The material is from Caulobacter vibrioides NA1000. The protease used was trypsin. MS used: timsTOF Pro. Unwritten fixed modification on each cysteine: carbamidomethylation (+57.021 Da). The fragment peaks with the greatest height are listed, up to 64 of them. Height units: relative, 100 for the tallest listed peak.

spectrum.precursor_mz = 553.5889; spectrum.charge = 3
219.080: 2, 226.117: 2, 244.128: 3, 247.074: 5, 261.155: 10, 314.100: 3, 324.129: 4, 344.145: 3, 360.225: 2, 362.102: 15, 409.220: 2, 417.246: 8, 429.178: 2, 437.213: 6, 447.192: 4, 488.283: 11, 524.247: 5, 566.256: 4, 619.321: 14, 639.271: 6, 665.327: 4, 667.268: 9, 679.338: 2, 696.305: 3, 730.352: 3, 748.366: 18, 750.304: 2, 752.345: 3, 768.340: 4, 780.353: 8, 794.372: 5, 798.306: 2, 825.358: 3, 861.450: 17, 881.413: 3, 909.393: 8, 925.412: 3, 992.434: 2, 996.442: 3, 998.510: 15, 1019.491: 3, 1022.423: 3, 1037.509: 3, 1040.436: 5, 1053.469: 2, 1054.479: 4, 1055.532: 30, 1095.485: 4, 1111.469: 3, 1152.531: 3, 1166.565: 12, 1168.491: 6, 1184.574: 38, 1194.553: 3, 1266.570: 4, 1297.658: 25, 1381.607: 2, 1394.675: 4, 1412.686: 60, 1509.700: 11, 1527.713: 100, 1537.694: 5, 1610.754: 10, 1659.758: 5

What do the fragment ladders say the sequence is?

Given a precursor m/z of 553.5889 and a charge of 3+, the neutral mass equals 1657.745 Da.

The y series is read from the C-terminus and starts from water plus a proton (19.018):
y2 261.155: +242.137 = a gap that could be E + L/I, or K + N
y3 360.225: +99.070 = V
y4 417.246: +57.021 = G
y5 488.283: +71.037 = A
y6 619.321: +131.038 = M
y7 748.366: +129.045 = E
y8 861.450: +113.084 = L/I
y9 998.510: +137.060 = H
y10 1055.532: +57.022 = G
y11 1184.574: +129.042 = E
y12 1297.658: +113.084 = L/I
y13 1412.686: +115.028 = D
y14 1527.713: +115.027 = D
Final y -> MH+: 131.04 = M

Take a proton (1.007) as the start and read the b series from the N-terminus:
b2 247.074: +246.067 = a gap that could be D + M
b3 362.102: +115.028 = D
b? 798.306: +436.204 = a gap of unknown composition
b? 1040.436: +242.130 = a gap that could be E + L/I, or K + N

Sequence with mass gaps: MDDLEGHLEMAGV<242.137>. Read L as L or I.

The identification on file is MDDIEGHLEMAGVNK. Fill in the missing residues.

242.137: NK, 242.138 by calculation
Its calculated mass is 1657.744 Da, and the precursor gives 1657.745.

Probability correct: 99%
Ion assignments:
mz,ion
219.080,a2
244.128,y2-NH3
247.074,b2
261.155,y2
324.129,int. EGH
344.145,int. DDI
360.225,y3
362.102,b3
417.246,y4
437.213,int. IEGH
447.192,b8-H2O²⁺
488.283,y5
619.321,y6
730.352,y7-H2O
748.366,y7
798.306,b7
861.450,y8
998.510,y9
1022.423,b9-H2O
1040.436,b9
1055.532,y10
1166.565,y11-H2O
1184.574,y11
1297.658,y12
1394.675,y13-H2O
1412.686,y13
1509.700,y14-H2O
1527.713,y14